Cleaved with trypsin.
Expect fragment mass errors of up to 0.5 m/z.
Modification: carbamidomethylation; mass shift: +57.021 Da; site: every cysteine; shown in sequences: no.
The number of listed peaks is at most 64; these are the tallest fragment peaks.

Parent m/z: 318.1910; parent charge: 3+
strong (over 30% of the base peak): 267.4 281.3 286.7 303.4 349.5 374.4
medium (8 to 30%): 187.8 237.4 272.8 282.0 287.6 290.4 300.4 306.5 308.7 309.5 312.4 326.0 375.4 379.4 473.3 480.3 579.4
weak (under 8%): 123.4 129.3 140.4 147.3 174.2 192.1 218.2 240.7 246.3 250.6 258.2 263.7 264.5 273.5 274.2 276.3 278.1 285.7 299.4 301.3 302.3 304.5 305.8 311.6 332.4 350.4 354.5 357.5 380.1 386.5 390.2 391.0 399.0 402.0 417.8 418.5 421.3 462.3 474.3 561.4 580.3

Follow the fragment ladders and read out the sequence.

The neutral mass calculated from the precursor m/z 318.1910 and charge 3+ is 951.551 Da.

y ions: C-terminus first, starting mass water plus a proton (19.018):
y1 147.3: +128.3 = K/Q
y2 246.3: +99.0 = V
y3 303.4: +57.1 = G
y4 374.4: +71.0 = A
y5 473.3: +98.9 = V
Remaining mass between the last y ion and MH+: 479.3 = a stretch that the mass alone does not identify

b ladder, read from the N-terminal end, beginning with a proton (1.007):
b ion 379.4: +378.4 = a stretch that the mass alone does not identify
b ion 480.3: +100.9 = T
b ion 579.4: +99.1 = V

From these steps alone: <gap 378.4>TVAGV(K/Q).

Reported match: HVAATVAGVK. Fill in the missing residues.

HVAA weighs 378.202, for the gap of 378.4.
Total: 951.550 Da calculated, 951.551 Da from the precursor.

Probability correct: 0.99
Peak assignments: 147.3 -> y1+; 187.8 -> y4++; 237.4 -> y5++ or b2+; 246.3 -> y2+; 281.3 -> b6-H2O++; 290.4 -> b6++ or b3-H2O+; 303.4 -> y3+; 312.4 -> prec-H2O+++; 326.0 -> b7++; 374.4 -> y4+; 375.4 -> y4+ isotope; 379.4 -> b4+; 473.3 -> y5+; 474.3 -> y5+ isotope; 480.3 -> b5+; 579.4 -> b6+; 580.3 -> b6+ isotope